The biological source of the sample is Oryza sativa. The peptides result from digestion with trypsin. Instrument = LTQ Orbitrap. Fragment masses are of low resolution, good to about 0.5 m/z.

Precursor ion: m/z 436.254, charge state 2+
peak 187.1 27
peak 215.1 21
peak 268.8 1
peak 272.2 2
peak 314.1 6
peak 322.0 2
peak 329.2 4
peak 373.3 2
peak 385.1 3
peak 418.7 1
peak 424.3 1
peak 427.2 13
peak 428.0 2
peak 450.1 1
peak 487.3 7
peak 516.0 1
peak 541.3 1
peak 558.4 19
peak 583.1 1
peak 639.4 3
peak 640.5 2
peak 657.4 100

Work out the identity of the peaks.
  272.2 y2
  487.3 y4
  558.4 y5
  657.4 y6
  329.2 y6²⁺
  215.1 b2
  314.1 b3
  385.1 b4
  639.4 y6-H2O
  187.1 a2
  427.2 prec-H2O²⁺

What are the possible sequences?
1) TIVANTPR: 99%

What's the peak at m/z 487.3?
Ion y4 is the peak at m/z 487.3: the last 4 residues (NTPR), charge 1+.

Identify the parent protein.
HEAT repeat, putative (Q53K35), residues 1830 to 1837; it is shared, with other genes numbering 5.